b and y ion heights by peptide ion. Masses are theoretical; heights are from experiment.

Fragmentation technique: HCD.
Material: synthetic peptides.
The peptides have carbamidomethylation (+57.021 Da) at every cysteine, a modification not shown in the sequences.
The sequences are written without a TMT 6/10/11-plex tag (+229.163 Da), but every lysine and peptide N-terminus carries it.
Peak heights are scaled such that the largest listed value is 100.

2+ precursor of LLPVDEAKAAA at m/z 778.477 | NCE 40
343.254,100 b1;
456.338,46 b2;
553.391,2 b3;
589.387,9 y4;
652.460,2 b4;
660.424,8 y5;
662.916,5 b8++;
698.434,2 b9++;
767.486,10 b5;
789.467,9 y6;
896.529,3 b6;
904.494,5 y7;
967.566,2 b7;
1003.562,1 y8;
1100.615,14 y9;
1213.699,3 y10

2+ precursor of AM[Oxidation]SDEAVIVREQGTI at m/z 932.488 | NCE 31
301.207,79 b1;
448.243,27 b2;
535.275,16 b3;
650.302,100 b4;
659.355,42 b10++;
703.373,33 y6;
723.877,39 b11++;
779.344,32 b5;
787.906,34 b12++;
802.442,37 y7;
816.417,20 b13++;
850.381,34 b6;
866.940,67 b14++;
915.526,54 y8;
949.450,61 b7;
1014.594,22 y9;
1062.534,33 b8;
1085.631,48 y10;
1161.602,19 b9;
1214.674,89 y11;
1329.701,18 y12;
1416.733,24 y13

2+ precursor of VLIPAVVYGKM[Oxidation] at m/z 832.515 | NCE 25
442.323,48 b2;
523.311,3 y2;
555.315,4 y8++;
555.407,100 b3;
580.333,8 y3;
611.857,3 y9++;
723.497,5 b5;
743.396,11 y4;
749.992,20 b10++;
822.565,10 b6;
842.464,8 y5;
921.633,6 b7;
1084.697,3 b8;
1109.623,42 y8;
1222.707,8 y9

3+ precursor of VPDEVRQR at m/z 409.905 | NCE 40
175.119,100 y1;
230.143,7 y3++;
279.677,51 y4++;
303.178,29 y2;
329.239,93 b1;
344.198,40 y5++;
450.238,35 y7++;
541.318,67 b3;
558.347,5 y4;
670.361,28 b4;
687.390,4 y5;
899.469,8 y7

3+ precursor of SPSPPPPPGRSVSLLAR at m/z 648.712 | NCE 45
175.119,37 y1;
246.156,4 y2;
317.202,34 b1;
359.240,2 y3;
501.287,100 b3;
528.320,4 y10++;
559.356,2 y5;
576.846,8 y11++;
598.340,3 b4;
625.372,14 y12++;
658.425,3 y6;
673.899,12 y13++;
722.425,9 y14++;
736.907,2 b13++;
745.457,6 y7;
765.941,2 y15++;
793.449,2 b14++;
814.468,4 y16++;
1055.632,1 y10;
1152.685,1 y11;
1249.738,2 y12;
1346.790,1 y13

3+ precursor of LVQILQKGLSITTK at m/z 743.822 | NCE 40
343.254,100 b1;
376.276,42 y1;
442.323,65 b2;
477.323,31 y2;
570.381,93 b3;
578.371,59 y3;
641.437,29 b7++;
653.429,22 y8++;
669.947,32 b8++;
683.465,52 b4;
691.455,27 y4;
717.458,23 y9++;
726.489,26 b9++;
770.005,33 b10++;
774.000,26 y10++;
778.487,50 y5;
796.549,39 b5;
826.547,8 b11++;
830.542,21 y11++;
877.071,11 b12++;
891.571,16 y6;
894.572,31 y12++;
924.608,25 b6;
927.595,3 b13++;
944.106,32 y13++;
948.593,63 y7;
1305.851,10 y8;
1433.909,6 y9;
1451.971,2 b9;
1546.993,5 y10